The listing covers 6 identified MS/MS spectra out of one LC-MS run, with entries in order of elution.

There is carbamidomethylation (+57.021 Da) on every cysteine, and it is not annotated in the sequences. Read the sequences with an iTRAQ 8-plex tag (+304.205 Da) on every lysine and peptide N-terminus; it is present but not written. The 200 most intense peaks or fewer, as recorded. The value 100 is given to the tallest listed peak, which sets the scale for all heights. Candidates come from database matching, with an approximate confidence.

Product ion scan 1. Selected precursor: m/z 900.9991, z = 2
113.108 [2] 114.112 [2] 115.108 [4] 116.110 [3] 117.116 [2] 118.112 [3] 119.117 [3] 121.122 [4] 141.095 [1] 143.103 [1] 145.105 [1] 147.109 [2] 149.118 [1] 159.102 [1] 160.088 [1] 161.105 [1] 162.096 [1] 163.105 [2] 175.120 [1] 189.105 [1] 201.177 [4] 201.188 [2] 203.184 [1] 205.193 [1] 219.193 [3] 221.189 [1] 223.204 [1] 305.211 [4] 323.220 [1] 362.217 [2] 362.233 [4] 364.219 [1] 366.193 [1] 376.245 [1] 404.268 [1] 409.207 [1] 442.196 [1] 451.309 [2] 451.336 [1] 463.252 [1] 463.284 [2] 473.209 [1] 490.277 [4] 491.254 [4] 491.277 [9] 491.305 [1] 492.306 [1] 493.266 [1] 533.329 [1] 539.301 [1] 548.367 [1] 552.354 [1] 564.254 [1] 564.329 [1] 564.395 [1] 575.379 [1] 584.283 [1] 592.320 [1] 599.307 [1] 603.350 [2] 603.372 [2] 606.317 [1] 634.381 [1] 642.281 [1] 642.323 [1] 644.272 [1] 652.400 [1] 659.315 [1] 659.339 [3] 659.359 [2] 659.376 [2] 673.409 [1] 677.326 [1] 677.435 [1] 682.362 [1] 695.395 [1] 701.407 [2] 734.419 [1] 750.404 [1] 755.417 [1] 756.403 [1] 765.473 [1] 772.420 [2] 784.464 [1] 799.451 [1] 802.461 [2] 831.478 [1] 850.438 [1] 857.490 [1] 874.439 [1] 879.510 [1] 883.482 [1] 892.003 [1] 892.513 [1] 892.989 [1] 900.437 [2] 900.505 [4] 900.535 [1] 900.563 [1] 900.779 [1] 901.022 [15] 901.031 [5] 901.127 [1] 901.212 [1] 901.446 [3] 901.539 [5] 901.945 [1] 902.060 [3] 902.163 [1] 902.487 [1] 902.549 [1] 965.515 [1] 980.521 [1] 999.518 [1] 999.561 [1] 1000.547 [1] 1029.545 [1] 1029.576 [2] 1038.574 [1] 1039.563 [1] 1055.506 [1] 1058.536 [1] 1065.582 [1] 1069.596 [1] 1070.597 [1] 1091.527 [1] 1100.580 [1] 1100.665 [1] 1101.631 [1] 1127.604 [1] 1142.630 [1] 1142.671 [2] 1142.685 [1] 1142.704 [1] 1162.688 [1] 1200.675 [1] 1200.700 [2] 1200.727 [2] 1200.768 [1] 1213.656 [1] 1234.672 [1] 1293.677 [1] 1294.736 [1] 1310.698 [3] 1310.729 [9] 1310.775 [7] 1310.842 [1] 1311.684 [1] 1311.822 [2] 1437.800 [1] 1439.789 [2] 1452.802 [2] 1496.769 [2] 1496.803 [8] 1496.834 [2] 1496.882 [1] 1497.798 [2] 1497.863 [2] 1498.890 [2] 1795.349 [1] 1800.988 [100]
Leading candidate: GEPLTVQLPGTQTR (0.90)
Precursor mass error: -11.7 ppm; Intensity explained: 21%; Stretches of unproven order: P3-L4, V6-Q7, P9-T13
Fragment ions: 491.277 = b2 | 1310.729 = y12 | 121.122 = reporter | 115.108 = reporter | 305.211 = whole tag | 362.233 = b1 | 659.339 = y6 | 118.112 = reporter | 116.110 = reporter | 119.117 = reporter | 114.112 = reporter | 463.284 = a2 | 772.420 = y7 | 113.108 = reporter | 117.116 = reporter | 701.407 = b4 | 1142.671 = b8 | 1439.789 = y13 | 1029.576 = b7 | 802.461 = b5 | 1100.580 = y10 | 892.003 = precursor-18^2 | 642.323 = y6-17 | 999.561 = y9 | 755.417 = y7-17 | 175.120 = y1 | 784.464 = b5-18

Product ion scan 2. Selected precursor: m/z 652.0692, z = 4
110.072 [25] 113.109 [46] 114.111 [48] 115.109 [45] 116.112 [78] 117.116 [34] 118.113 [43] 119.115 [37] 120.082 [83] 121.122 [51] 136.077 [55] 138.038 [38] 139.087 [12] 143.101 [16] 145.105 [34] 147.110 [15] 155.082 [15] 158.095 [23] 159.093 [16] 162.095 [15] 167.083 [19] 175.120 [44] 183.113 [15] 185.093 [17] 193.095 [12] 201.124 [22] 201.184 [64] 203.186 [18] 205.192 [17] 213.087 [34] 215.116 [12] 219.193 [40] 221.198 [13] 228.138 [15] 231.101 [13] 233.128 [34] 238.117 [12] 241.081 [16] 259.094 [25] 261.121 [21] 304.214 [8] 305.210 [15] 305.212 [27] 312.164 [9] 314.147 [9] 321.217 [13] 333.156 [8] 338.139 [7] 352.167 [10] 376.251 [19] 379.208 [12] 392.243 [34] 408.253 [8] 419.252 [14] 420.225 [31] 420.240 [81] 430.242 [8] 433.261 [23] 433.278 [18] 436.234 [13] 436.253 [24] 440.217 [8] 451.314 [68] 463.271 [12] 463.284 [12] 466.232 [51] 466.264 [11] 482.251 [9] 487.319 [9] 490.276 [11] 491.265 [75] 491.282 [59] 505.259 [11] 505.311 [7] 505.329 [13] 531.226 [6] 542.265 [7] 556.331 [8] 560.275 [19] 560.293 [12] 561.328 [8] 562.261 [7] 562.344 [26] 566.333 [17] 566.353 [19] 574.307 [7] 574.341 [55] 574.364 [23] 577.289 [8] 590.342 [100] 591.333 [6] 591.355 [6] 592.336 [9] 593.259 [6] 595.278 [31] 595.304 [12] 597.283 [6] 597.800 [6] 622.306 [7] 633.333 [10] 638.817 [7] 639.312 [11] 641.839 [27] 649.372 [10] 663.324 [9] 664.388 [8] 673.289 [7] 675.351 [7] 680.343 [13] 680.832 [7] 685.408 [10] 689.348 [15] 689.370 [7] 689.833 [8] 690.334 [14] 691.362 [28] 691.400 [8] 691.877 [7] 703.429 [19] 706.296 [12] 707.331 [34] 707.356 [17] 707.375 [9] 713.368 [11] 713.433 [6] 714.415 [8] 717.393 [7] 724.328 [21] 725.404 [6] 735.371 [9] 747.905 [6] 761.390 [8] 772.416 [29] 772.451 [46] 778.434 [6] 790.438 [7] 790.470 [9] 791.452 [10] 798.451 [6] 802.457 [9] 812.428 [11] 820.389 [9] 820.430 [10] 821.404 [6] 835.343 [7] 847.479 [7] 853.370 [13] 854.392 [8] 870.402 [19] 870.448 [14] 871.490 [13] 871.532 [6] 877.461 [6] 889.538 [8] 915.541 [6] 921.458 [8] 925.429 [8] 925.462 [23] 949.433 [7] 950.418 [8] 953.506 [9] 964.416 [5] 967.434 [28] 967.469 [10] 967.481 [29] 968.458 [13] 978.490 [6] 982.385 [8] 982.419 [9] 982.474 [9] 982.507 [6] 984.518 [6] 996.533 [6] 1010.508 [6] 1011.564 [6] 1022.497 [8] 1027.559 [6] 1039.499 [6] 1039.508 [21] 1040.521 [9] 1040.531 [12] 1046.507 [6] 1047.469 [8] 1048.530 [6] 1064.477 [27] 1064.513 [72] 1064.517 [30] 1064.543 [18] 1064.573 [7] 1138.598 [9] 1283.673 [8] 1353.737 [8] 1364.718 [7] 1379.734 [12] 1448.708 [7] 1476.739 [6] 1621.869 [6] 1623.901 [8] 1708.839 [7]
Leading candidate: QQEAHIRDVIEEEEESFGR (0.90)
Precursor mass error: -9.4 ppm; Intensity explained: 22%; Stretches of unproven order: A4-I6, R7-D8, V9-I10, F17-G18
Fragment ions: 116.112 = reporter | 466.232 = y4 | 121.122 = reporter | 114.111 = reporter | 113.109 = reporter | 115.109 = reporter | 175.120 = y1 | 118.113 = reporter | 119.115 = reporter | 117.116 = reporter | 595.278 = y5 | 305.212 = whole tag | 641.839 = b8^2 | 110.072 = immonium H | 158.095 = y1-17 | 724.328 = y6 | 433.278 = b1 | 853.370 = y7 | 379.208 = y3 | 215.116 = y2-17 | 639.312 = y16^3 | 812.428 = b11^2 | 633.333 = b8-17^2 | 982.419 = y8 | 1623.901 = b11 | 561.328 = b2 | 1364.718 = b9-17 | 835.343 = y7-18 | 747.905 = b10^2 | 1011.564 = b6 | 964.416 = y8-18
Probable second peptide in the scan: DAVISVPPYFGQAER, charge 3, m/z 651.68; its peaks: 560.275 = y5 | 590.342 = b3 | 703.429 = b4 | 967.469 = y8 | 1064.517 = y9

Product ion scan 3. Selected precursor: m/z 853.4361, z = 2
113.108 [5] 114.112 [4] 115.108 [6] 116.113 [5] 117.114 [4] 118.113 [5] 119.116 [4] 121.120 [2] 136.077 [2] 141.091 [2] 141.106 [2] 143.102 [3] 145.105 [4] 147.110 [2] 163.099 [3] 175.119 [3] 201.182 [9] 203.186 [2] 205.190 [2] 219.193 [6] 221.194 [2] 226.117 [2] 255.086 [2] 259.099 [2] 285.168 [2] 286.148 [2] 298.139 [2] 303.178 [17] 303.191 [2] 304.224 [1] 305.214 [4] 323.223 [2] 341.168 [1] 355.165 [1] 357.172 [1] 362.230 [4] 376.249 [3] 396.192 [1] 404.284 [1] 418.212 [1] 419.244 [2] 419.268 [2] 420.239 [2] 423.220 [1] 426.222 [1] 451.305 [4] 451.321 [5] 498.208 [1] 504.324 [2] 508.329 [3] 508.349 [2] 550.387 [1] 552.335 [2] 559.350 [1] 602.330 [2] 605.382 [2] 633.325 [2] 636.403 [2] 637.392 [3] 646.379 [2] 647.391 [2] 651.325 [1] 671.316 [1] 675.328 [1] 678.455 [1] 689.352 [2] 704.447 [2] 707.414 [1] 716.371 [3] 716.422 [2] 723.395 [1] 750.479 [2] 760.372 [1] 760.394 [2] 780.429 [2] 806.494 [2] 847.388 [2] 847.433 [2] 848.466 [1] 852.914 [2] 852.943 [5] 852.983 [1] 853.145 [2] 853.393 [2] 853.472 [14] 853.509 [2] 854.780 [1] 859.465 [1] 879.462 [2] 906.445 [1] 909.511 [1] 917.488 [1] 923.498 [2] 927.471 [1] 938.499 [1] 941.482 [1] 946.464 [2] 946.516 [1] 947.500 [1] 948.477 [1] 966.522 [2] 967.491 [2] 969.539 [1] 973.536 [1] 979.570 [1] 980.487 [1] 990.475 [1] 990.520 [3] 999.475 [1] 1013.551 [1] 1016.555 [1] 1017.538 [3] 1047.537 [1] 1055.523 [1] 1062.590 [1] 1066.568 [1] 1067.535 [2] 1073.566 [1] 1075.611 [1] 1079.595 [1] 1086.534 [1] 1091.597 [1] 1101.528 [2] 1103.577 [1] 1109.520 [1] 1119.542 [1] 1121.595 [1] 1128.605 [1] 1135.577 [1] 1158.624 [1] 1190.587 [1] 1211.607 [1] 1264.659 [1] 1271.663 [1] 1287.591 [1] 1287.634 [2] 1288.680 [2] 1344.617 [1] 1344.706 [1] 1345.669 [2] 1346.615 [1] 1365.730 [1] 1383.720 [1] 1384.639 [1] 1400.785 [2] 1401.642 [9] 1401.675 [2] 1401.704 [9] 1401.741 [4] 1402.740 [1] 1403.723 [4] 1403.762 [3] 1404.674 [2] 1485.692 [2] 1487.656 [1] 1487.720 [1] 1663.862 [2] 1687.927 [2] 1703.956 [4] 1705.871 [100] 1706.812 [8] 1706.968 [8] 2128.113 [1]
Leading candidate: GGPAEMVASALDQR (0.90)
Precursor mass error: -11.4 ppm; Intensity explained: 21%; Stretches of unproven order: A10-L11
Fragment ions: 303.178 = y2 | 115.108 = reporter | 116.113 = reporter | 113.108 = reporter | 118.113 = reporter | 362.230 = b1 | 114.112 = reporter | 1403.723 = b12 | 305.214 = whole tag | 119.116 = reporter | 117.114 = reporter | 1017.538 = b8 | 175.119 = y1 | 990.520 = y9 | 689.352 = y6 | 760.394 = y7 | 121.120 = reporter | 1101.528 = y10-18 | 1287.634 = y12 | 1288.680 = b11 | 847.433 = b6 | 602.330 = y5 | 285.168 = y2-18 | 286.148 = y2-17 | 859.465 = y8 | 418.212 = y3 | 1190.587 = y11 | 946.516 = b7 | 1119.542 = y10

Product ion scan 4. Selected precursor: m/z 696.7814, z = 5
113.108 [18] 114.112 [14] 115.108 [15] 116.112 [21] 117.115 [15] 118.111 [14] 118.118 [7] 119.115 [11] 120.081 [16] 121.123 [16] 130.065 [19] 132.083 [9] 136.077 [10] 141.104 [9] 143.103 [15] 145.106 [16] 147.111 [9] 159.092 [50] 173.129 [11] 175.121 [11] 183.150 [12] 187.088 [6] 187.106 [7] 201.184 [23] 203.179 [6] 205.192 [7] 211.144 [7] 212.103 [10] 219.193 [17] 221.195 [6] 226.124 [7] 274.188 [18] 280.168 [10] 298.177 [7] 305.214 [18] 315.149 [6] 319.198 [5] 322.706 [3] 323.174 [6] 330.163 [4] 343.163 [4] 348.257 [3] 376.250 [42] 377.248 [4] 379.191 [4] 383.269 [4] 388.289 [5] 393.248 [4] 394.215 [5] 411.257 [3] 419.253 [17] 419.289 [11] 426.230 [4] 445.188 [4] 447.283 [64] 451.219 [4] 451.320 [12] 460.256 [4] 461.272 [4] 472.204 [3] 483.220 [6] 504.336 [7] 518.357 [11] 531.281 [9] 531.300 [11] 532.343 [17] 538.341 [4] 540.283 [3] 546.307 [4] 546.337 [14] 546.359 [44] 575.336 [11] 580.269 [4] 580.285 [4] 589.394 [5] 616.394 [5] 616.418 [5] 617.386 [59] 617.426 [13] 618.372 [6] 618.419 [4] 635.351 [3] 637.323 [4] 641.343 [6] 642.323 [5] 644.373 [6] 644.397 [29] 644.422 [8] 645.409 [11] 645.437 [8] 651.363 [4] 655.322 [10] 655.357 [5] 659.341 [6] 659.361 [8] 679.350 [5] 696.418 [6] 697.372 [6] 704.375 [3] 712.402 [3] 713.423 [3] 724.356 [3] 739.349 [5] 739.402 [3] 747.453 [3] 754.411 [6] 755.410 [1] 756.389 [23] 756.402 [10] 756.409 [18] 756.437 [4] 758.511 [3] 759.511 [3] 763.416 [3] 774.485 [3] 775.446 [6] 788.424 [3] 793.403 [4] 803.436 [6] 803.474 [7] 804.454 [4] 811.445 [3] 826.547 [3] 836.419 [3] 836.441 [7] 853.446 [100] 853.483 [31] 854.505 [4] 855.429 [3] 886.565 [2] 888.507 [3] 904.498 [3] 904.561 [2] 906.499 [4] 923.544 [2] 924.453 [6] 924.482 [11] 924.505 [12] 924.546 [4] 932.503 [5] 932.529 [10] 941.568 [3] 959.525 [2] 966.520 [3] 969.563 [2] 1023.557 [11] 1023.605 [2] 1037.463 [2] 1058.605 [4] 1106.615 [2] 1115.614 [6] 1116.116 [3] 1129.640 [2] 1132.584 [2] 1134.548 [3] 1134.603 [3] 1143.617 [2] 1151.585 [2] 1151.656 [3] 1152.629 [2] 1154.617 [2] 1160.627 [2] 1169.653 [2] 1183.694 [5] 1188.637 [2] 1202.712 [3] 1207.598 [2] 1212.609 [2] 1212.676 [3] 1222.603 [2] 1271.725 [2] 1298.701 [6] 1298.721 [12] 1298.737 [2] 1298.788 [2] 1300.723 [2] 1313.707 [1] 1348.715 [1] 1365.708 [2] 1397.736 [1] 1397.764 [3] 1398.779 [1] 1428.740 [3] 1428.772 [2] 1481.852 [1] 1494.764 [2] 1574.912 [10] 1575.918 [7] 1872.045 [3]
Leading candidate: AAVAWEPNKPLSIEDVQVAPPQAGEVR (0.99)
Precursor mass error: -9.4 ppm; Intensity explained: 48%; Stretches of unproven order: P7-N8, K9-I13, V16-Q17, G24-E25
Fragment ions: 853.446 = y8 | 447.283 = b2 | 617.386 = b4 | 159.092 = immonium W | 546.359 = b3 | 376.250 = b1 | 644.397 = internal PNK | 116.112 = reporter | 113.108 = reporter | 274.188 = y2 | 121.123 = reporter | 115.108 = reporter | 117.115 = reporter | 114.112 = reporter | 118.111 = reporter | 183.150 = internal PL-28 | 419.289 = a2 | 175.121 = y1 | 518.357 = a3 | 119.115 = reporter | 924.482 = y9 | 1023.557 = y10 | 212.103 = internal PN | 655.322 = internal PLSIED | 756.402 = y7 | 531.281 = y5 | 211.144 = internal PL | 836.441 = y8-17 | 118.118 = reporter | 803.474 = b5 | 641.343 = y6-18 | 483.220 = internal PQAGE | 1115.614 = b15^2 | 659.341 = y6 | 642.323 = y6-17 | 589.394 = a4 | 932.503 = b6 | 739.349 = y14-17^2 | 580.269 = internal PPQAGE | 445.188 = internal SIED | 330.163 = internal SIE | 460.256 = y4 | 348.257 = a1 | 1116.116 = b15^2+i | 411.257 = internal PLSI | 941.568 = internal PNKPLS | 472.204 = internal EDVQ | 1134.603 = y11-17 | 1106.615 = b15-18^2 | 1160.627 = y19-17^2 | 1494.764 = y14 | 1143.617 = b8 | 1365.708 = y13

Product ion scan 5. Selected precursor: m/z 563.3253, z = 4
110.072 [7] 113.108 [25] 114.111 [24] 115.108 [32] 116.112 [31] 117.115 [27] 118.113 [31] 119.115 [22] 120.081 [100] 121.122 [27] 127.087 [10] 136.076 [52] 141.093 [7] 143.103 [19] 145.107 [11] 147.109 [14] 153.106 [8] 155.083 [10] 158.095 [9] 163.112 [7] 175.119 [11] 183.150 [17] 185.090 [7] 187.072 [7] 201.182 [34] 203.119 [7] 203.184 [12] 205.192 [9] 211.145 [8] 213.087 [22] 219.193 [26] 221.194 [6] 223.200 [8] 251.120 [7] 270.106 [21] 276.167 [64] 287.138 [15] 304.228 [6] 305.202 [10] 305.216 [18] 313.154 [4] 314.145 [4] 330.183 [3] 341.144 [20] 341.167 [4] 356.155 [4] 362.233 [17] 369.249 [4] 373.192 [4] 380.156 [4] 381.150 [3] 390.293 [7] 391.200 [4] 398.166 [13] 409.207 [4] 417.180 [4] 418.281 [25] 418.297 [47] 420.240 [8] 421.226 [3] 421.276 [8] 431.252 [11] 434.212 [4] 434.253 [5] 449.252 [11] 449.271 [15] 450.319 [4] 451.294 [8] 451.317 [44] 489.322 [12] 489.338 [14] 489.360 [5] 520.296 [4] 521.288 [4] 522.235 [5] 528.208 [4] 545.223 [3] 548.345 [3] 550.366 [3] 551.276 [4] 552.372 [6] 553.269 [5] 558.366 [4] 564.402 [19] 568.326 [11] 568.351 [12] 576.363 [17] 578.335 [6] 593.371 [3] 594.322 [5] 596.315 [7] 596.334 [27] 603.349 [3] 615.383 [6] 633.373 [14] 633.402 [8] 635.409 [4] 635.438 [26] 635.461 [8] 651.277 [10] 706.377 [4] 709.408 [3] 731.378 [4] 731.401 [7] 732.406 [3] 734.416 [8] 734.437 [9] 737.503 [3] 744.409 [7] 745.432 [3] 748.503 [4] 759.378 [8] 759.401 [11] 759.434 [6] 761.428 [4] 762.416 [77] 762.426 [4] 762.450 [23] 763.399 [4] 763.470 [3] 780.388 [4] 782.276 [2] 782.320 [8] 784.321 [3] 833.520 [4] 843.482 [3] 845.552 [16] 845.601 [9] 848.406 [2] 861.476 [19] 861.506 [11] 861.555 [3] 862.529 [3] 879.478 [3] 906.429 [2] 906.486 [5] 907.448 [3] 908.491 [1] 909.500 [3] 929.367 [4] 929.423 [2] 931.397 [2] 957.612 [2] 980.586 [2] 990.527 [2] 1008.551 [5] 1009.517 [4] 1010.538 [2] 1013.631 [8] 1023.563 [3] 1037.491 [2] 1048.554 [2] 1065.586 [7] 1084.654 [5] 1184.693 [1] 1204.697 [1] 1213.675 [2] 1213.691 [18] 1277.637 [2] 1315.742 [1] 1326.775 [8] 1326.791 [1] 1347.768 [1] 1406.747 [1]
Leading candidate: LASGEVFGPDQPIALK (0.99)
Precursor mass error: -7.1 ppm; Intensity explained: 33%; Stretches of unproven order: P9-I13, A14-L15
Fragment ions: 762.416 = b5 | 418.297 = b1 | 451.317 = y1 | 115.108 = reporter | 118.113 = reporter | 116.112 = reporter | 121.122 = reporter | 117.115 = reporter | 635.438 = y3 | 113.108 = reporter | 114.111 = reporter | 119.115 = reporter | 270.106 = internal GPD | 341.144 = internal PDQ | 576.363 = b3 | 489.338 = b2 | 633.373 = b4 | 398.166 = internal GPDQ | 861.506 = b6 | 734.437 = a5 | 1065.586 = b8 | 744.409 = b5-18 | 615.383 = b4-18 | 1008.551 = b7 | 558.366 = b3-18 | 593.371 = y8^2 | 843.482 = b6-18 | 908.491 = y15-17^2

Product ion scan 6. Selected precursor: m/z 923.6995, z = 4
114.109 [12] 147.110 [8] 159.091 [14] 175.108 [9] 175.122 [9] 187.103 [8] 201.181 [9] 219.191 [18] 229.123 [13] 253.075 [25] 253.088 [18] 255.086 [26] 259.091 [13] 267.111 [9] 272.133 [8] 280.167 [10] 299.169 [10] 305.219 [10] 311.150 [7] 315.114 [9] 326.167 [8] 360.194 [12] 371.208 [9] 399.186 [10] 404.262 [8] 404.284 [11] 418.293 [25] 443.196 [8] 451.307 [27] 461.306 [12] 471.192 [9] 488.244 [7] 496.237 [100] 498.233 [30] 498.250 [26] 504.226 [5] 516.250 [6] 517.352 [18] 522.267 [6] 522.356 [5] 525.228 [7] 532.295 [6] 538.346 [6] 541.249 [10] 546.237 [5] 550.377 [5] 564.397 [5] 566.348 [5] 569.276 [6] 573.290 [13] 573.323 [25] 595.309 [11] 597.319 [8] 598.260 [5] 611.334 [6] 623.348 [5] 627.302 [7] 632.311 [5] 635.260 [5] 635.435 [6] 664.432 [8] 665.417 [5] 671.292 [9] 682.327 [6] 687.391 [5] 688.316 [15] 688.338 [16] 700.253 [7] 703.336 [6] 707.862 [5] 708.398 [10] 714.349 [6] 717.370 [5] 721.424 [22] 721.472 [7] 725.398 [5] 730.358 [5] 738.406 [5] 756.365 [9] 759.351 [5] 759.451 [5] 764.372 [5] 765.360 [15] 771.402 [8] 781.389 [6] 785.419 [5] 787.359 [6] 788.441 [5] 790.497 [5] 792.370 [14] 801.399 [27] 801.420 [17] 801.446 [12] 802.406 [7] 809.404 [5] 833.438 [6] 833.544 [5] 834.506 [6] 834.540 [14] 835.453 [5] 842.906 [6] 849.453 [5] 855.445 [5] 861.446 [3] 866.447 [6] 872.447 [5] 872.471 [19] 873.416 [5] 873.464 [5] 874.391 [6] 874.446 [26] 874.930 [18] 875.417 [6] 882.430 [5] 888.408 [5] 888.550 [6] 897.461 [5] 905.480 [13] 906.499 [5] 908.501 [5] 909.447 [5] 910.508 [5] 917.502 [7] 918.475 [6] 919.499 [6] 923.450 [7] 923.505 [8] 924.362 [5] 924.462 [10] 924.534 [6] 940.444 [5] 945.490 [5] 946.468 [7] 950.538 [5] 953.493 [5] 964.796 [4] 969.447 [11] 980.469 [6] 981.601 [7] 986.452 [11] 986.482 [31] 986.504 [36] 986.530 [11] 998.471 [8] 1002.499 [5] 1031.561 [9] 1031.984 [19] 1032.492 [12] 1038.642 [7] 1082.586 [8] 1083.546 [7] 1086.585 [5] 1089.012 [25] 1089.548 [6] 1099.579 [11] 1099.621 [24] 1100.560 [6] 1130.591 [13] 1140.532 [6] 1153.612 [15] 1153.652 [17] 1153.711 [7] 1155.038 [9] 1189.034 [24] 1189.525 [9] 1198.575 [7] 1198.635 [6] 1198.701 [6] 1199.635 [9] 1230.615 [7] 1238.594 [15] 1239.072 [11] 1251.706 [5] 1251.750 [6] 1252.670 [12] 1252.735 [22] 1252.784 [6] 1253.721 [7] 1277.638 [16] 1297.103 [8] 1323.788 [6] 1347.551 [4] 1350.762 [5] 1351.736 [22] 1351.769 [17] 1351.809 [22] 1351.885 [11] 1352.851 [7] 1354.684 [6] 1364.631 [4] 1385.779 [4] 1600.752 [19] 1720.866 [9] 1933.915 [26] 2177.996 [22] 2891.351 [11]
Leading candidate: VGPETENVFHDAFWENMSVVINALDNVNAR (0.90)
Precursor mass error: -9.6 ppm; Intensity explained: 21%; Stretches of unproven order: P3-E4, N7-V8, F9-H10, D11-F13, M17-V19, D25-V27, N28-A29
Fragment ions: 986.504 = y9 | 874.446 = b13^2 | 1933.915 = b14 | 1089.012 = b16^2 | 1189.034 = b18-18^2 | 1031.984 = b15^2 | 872.471 = y8 | 801.420 = y7 | 688.338 = y6 | 1238.594 = b19-18^2 | 159.091 = immonium W | 792.370 = b12-17^2 | 1130.591 = b8 | 114.109 = reporter | 1032.492 = b15^2+i | 461.306 = b2 | 360.194 = y3 | 2891.351 = b23 | 1099.579 = y10 | 404.284 = b1 | 1239.072 = b19-17^2 | 299.169 = internal INA | 1189.525 = b18-18^2+i | 175.122 = y1 | 756.365 = b11-18^2 | 1297.103 = b20^2 | 917.502 = b6 | 1198.635 = y11 | 687.391 = b4 | 707.862 = b10^2 | 855.445 = y8-17 | 788.441 = b5

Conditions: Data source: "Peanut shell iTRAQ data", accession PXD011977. Derived from Arachis hypogaea. The sample: run type: fraction series; material: shell; extract: high-pH reversed-phase peptide fraction; itraq channels: mixed treatment conditions. The digestion used trypsin. Spectra from TripleTOF 5600.